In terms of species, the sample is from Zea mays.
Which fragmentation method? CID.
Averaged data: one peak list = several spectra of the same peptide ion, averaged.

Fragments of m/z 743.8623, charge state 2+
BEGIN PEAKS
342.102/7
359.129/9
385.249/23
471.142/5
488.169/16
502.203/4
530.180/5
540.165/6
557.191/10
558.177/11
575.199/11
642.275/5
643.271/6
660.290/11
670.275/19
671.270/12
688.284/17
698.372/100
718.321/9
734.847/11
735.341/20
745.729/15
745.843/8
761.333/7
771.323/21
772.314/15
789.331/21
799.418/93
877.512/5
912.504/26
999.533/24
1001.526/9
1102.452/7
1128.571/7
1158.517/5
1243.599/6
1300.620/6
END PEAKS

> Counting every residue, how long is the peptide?
13 residues long.

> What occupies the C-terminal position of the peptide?
R, arginine.

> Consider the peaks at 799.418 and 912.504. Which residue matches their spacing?
The gap is 113.086, which matches leucine or isoleucine (L/I), residue mass 113.084.

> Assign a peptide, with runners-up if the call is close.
{"WGDESITPTDPIR": "99%"}

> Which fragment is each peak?
y6	698.372
y7	799.418
y8	912.504
y9	999.533
y3	385.249
b7	789.331
b7-H2O	771.323
precursor-NH3++	735.341
b6-H2O	670.275
b6	688.284
b4	488.169
b7-H2O 13C	772.314
b6-H2O 13C	671.270
b5	575.199
precursor-H2O++	734.847
a6	660.290
b5-H2O	557.191
b3	359.129
b10	1102.452
a7	761.333
y10	1128.571
y12	1300.620
y11	1243.599

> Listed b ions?
b3, b4, b5, b6, b7 and b10.

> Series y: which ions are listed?
y3, y6, y7, y8, y9, y10, y11 and y12.

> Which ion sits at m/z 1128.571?
The peak at m/z 1128.571 is y10: the last 10 residues (ESITPTDPIR), charge 1+.